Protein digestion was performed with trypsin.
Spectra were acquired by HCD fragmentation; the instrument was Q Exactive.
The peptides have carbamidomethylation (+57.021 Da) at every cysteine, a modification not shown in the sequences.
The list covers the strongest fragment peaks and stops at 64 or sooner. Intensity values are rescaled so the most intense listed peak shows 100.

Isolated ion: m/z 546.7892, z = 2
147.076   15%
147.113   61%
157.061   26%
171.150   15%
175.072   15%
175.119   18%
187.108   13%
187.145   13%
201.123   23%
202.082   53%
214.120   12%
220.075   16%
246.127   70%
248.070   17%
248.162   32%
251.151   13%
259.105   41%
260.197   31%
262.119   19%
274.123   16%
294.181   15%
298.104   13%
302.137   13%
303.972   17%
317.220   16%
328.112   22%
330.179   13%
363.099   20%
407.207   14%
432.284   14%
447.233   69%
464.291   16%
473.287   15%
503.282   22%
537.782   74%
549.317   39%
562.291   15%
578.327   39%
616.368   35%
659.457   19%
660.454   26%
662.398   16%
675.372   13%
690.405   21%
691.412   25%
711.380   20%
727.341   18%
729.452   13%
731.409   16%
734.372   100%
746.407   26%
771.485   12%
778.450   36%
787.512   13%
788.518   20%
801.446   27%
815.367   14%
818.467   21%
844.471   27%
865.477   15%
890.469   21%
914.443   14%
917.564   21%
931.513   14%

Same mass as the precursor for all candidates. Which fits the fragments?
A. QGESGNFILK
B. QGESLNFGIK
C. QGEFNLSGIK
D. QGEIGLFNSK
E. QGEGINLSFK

Answer: B
In terms of matched b and y ions, the counts are 4 for A, 7 for B, 4 for C, 2 for D and 3 for E.

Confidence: high
Annotated peaks: y1+ 147.113, y2+ 260.197, b3-NH3+ 298.104, y3+ 317.220, y4+ 464.291, parent-H2O++ 537.782, y5+ 578.327, y6+ 691.412, y7+ 778.450, b8-H2O+ 815.367, y8-NH3+ 890.469
Likely also present: CSDILNEIK (2+, m/z 546.27): b2+ 248.070, b3+ 363.099, y4+ 503.282, y5+ 616.368, y6+ 729.452, y8+ 931.513